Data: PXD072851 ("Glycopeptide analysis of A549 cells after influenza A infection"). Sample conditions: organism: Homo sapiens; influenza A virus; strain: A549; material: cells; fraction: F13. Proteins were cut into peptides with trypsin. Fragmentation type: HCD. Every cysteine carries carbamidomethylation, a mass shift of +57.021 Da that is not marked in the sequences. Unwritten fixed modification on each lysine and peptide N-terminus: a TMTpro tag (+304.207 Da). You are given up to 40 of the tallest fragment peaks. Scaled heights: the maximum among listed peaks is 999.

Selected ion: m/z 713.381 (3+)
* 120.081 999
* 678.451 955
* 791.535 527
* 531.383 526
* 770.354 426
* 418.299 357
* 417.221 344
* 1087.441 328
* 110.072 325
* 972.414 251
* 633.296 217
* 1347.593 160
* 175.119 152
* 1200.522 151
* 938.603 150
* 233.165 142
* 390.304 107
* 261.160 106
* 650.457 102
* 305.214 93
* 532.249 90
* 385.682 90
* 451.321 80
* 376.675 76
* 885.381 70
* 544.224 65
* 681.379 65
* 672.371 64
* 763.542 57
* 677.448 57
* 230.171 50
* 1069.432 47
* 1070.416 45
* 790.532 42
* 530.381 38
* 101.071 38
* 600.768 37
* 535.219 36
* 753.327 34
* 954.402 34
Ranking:
#1 ILFIFIDSDHTDNQR [almost certain, 99%]
PTMs: only the fixed ones; Chemical formula: C90[13C]7H149N23[15N]2O29; Monoisotopic mass: 2137.1129 Da; Explained intensity: 95%; Protein: Protein disulfide-isomerase (P4HB, P07237); Species: Homo sapiens; Precursor neutral mass: 2137.121 Da; Stretches of unproven order: N13-Q14
Fragment matches: 101.071 (immonium Q), 110.072 (immonium H), 120.081 (immonium F), 175.119 (y1), 233.165 (LF-CO internal), 261.160 (LF internal), 305.214 (cleaved tag), 376.675 (y6-H2O^2), 385.682 (y6^2), 390.304 (a1), 417.221 (y3), 418.299 (b1), 531.383 (b2), 532.249 (y4), 535.219 (y9-H2O^2), 544.224 (y9^2), 600.768 (y10^2), 633.296 (y5), 650.457 (a3), 678.451 (b3), 753.327 (y6-NH3), 763.542 (a4), 770.354 (y6), 791.535 (b4), 885.381 (y7), 938.603 (b5), 954.402 (y8-H2O), 972.414 (y8), 1069.432 (y9-H2O), 1070.416 (y9-NH3), 1087.441 (y9), 1200.522 (y10), 1347.593 (y11)